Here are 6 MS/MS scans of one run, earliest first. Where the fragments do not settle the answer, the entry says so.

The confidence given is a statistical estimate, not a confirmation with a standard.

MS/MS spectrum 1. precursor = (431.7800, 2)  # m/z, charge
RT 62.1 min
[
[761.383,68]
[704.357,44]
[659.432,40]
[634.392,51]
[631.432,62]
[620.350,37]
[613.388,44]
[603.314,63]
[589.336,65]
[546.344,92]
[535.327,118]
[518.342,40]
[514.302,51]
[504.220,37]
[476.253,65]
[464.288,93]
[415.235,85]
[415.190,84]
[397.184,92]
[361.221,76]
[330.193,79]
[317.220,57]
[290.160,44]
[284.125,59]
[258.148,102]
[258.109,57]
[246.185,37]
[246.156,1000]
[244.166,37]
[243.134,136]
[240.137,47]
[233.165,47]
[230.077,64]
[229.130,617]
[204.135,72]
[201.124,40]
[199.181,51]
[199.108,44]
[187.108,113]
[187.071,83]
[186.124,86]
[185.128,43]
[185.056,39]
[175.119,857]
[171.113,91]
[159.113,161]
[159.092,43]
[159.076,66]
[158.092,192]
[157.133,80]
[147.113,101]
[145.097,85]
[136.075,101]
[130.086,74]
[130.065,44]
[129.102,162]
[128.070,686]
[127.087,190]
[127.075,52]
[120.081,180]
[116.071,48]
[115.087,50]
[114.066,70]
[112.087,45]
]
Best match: no confident match

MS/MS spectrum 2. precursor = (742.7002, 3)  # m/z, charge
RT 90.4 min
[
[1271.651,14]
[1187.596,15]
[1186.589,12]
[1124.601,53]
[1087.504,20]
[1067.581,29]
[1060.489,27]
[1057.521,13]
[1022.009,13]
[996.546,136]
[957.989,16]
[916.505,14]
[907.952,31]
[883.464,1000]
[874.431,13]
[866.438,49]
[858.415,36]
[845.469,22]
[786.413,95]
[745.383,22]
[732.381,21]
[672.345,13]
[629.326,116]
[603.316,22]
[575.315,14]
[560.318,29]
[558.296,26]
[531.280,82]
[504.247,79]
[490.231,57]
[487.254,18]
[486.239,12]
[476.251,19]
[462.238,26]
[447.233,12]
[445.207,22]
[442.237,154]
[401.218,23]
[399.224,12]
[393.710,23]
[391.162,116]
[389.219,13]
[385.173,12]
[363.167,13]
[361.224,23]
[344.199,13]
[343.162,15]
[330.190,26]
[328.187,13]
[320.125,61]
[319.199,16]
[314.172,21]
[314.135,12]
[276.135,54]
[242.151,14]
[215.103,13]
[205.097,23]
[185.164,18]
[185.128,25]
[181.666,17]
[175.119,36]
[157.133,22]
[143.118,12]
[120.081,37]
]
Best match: GAQVHVVTC(+57.02)TLGEEGEVIGDR [0.60] or something unlisted [0.40]
Fragment matches: 175.119 y1, 442.237 y4-H2O, 603.316 b12-H2O^2, 745.383 y7, 858.415 y16-H2O^2, 874.431 y8, 1060.489 y10
Another precursor seems to contribute: VDFGALPPEINSAR, charge 2, m/z 743.39; its peaks: 215.103 b2, 447.233 y4, 490.231 b5, 560.318 y5, 786.413 y7, 883.464 y8, 996.546 y9, 1067.581 y10, 1124.601 y11

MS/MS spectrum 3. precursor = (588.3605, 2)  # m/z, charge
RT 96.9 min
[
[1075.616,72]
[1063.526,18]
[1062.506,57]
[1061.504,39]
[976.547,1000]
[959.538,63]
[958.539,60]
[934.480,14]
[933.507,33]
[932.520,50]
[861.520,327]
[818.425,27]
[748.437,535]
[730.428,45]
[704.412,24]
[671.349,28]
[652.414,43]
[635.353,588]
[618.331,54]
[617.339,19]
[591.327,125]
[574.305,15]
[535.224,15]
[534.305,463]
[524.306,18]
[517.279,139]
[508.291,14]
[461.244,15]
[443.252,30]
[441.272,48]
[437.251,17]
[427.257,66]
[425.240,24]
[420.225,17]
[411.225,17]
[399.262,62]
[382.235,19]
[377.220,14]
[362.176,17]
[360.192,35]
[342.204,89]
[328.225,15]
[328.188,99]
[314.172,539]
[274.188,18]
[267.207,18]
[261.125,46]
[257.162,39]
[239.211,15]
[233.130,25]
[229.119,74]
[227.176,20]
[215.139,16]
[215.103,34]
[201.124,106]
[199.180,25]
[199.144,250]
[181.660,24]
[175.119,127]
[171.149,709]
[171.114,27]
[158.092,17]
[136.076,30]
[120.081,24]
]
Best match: APLELPAPVLR [0.85] or something unlisted [0.15]
Modified residues: none
Calculated mass: 1174.7074 Da
Precursor mass error: -0.8 ppm
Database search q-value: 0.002
Source protein: Probable hercynylcysteine sulfoxide lyase (egtE, O69668)
Residues: 350-360
Fragment matches: 158.092 y1-NH3, 175.119 y1, 411.225 b4, 524.306 b5, 652.414 y6
Another precursor seems to contribute: VVDLLTPYVR, charge 2, m/z 587.85; its peaks: 199.144 b2, 274.188 y2, 314.172 b3, 427.257 b4, 437.251 y3, 534.305 y4, 635.353 y5, 748.437 y6, 861.520 y7, 976.547 y8, 1075.616 y9

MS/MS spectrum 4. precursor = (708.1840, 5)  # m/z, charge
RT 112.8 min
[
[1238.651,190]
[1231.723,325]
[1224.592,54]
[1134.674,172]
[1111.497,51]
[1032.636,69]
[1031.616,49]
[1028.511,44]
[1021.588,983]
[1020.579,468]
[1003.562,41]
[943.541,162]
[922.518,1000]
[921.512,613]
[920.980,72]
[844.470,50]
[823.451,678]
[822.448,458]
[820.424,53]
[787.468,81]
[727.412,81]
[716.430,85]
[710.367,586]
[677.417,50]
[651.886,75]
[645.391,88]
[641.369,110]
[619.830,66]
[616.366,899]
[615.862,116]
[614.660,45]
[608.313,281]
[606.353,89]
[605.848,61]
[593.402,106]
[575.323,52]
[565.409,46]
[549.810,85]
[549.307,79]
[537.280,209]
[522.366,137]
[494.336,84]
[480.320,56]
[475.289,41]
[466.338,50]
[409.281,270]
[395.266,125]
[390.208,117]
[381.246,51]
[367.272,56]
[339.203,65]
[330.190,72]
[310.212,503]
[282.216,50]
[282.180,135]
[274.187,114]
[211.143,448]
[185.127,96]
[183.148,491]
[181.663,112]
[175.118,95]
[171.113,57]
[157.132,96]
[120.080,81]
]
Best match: THLHIEIVPGLAASSAVPTYAGLPLGSSHTVADVR [0.90]
Modified residues: none
Calculated mass: 3535.8787 Da
Precursor mass error: +1.4 ppm
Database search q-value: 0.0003
Source protein: Probable uroporphyrin-III C-methyltransferase HemD (Uroporphyrinogen III methylase) (Urogen III methylase) (SUMT) (Urogen III methylase) (UROM) (hemD, Q6MX34)
Residues: 146-180
Fragment matches: 175.118 y1, 274.187 y2, 390.208 y7-H2O^2, 549.307 b10^2, 549.810 b10^2+i, 605.848 b11^2, 606.353 b11^2+i, 619.830 y12^2, 641.369 b12^2, 844.470 b7, 920.980 y18^2, 943.541 b8, 1028.511 y10, 1238.651 y12
Another precursor seems to contribute: IAPIVVLTAFSQR, charge 2, m/z 707.93; its peaks: 185.127 b2, 282.180 b3, 395.266 b4, 494.336 b5, 537.280 y4, 593.402 b6, 608.313 y5, 822.448 y7, 921.512 y8, 1020.579 y9

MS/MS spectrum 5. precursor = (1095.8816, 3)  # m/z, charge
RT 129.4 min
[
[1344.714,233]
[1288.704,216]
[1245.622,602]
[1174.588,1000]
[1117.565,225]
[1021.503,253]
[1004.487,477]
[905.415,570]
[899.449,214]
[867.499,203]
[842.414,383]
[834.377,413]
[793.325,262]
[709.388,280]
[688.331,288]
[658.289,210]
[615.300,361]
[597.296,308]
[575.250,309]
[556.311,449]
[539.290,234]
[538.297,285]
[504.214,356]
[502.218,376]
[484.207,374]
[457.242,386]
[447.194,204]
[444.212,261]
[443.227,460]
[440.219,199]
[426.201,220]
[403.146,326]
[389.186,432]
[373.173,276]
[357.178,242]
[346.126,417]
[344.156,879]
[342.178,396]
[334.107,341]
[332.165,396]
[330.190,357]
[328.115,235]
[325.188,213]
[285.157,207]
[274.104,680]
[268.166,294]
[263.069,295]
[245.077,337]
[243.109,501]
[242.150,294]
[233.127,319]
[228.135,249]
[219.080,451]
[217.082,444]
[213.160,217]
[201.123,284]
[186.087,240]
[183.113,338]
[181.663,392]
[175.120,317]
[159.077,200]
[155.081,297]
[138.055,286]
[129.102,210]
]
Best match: SDAVAGSDAEGLTADAIVVGAGLAGLVAAC(+57.02)ELADR [0.90]
Modified residues: carbamidomethylation on C30
Calculated mass: 3284.6195 Da
Precursor mass error: +1.1 ppm
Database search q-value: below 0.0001
Source protein: KsdD-like steroid dehydrogenase Rv0785 (Rv0785, P71838)
Residues: 9-43
Fragment matches: 175.120 y1, 186.087 GAG internal, 228.135 VAG internal, 242.150 AVA internal, 274.104 b3, 285.157 VGAG internal, 344.156 y3-NH3, 357.178 DAVA internal, 373.173 b4, 403.146 SDAE internal, 426.201 b5-H2O, 444.212 b5, 457.242 y4-NH3, 834.377 y7, 905.415 y8, 1004.487 y9, 1117.565 y10, 1174.588 y11, 1245.622 y12

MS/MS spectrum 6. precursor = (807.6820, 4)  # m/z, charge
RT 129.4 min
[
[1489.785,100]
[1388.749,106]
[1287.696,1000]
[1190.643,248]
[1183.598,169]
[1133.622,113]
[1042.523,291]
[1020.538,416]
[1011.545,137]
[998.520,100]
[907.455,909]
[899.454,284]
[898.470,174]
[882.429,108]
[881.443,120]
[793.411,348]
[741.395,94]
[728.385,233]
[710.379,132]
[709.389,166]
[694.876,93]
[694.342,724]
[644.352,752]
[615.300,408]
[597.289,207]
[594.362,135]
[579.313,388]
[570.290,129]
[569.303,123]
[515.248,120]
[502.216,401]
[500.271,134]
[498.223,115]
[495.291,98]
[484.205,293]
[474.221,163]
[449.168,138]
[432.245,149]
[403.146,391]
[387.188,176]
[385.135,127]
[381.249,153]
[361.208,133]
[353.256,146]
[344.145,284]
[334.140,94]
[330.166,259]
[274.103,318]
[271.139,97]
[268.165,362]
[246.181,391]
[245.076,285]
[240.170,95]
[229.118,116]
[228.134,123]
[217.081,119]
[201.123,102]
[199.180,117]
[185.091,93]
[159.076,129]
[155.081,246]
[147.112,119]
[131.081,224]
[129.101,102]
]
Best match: SADEVLLNGVQGITDLITTPGLINVDFADVK [0.99]
Modified residues: none
Calculated mass: 3226.6973 Da
Precursor mass error: +0.5 ppm
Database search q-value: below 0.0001
Source protein: Cell division protein FtsZ (ftsZ, P9WN95)
Residues: 182-212
Fragment matches: 129.101 y1-H2O, 131.081 a2, 147.112 y1, 155.081 PG internal, 159.076 b2, 201.123 EV-CO internal, 217.081 TD internal, 228.134 LN internal, 229.118 EV internal, 245.076 DE internal, 246.181 y2, 268.165 PGL internal, 271.139 NGV internal, 274.103 b3, 330.166 ITD internal, 334.140 DFA internal, 344.145 DEV internal, 361.208 y3, 381.249 PGLI internal, 385.135 b4-H2O, 387.188 GITD internal, 403.146 b4, 432.245 y4, 449.168 DFAD internal, 474.221 a5, 484.205 b5-H2O, 495.291 PGLIN internal, 502.216 b5, 579.313 y5, 594.362 PGLINV internal, 597.289 b6-H2O, 615.300 b6, 644.352 y12^2, 694.342 y6, 694.876 y13^2, 710.379 b7-H2O, 728.385 b7, 793.411 y7, 881.443 b9-H2O, 882.429 b9-NH3, 899.454 b9, 907.455 y8, 998.520 b10, 1020.538 y9, 1133.622 y10, 1183.598 b12, 1190.643 y11, 1287.696 y12, 1388.749 y13, 1489.785 y14

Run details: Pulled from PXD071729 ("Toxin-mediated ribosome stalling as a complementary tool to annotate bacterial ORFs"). Taxonomy: Mycobacterium tuberculosis H37Rv. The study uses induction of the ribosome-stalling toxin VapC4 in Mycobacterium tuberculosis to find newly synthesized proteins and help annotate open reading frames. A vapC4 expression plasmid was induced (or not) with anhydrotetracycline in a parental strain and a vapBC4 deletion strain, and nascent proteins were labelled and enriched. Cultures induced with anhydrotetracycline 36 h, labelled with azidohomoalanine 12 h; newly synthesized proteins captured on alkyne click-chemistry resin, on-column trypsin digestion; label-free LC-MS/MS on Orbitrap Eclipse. Digestion protease: trypsin. MS/MS acquired on Orbitrap Eclipse.